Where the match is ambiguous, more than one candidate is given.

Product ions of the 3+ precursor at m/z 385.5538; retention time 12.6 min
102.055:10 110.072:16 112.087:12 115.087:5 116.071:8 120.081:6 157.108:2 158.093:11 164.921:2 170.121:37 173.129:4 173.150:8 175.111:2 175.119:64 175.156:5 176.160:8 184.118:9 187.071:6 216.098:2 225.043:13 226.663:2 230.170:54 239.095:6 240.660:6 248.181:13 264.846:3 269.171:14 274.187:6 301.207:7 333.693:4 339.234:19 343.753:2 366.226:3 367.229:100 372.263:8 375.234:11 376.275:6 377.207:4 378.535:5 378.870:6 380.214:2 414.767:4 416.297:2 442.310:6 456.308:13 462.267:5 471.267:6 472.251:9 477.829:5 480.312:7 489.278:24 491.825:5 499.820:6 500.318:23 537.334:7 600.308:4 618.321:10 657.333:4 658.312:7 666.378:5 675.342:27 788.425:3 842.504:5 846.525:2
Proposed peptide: [TMT6plex]-HLGENTVR (confident, 99%)
Elemental formula: C46[13C]4H84N15[15N]O15
Error: -0.9 ppm
Bond coverage: 7 of 7
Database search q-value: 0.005
Observed mass: 1153.640 Da
Termini: one end was not made by the enzyme
Order not fixed by the main ion series: none
Peak annotations: y1 (175.12) | y2 (274.19) | y3 (375.23) | y4 (489.28) | y5 (618.32) | y6 (675.34) | y7 (788.43) | b1 (367.23) | b1++ (184.12) | b2 (480.31) | b2++ (240.66) | b3 (537.33) | b3++ (269.17) | b4 (666.38) | b4++ (333.69) | y1-H2O (157.11) | y1-NH3 (158.09) | y4-H2O (471.27) | y4-NH3 (472.25) | y5-H2O (600.31) | y6-H2O (657.33) | y6-NH3 (658.31) | a1 (339.23) | internal-GE (187.07) | internal-NT (216.10) | imm. E (102.06) | imm. H (110.07) | imm. R-NH3 (112.09) | cleaved tag (230.17)

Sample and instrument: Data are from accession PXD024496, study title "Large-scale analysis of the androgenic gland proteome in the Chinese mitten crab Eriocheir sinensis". The sample was taken from Eriocheir sinensis. Experimental condition: material: androgenic gland. Protein cleavage by trypsin. For these measurements the instrument was Q Exactive HF and fragmentation was done by HCD.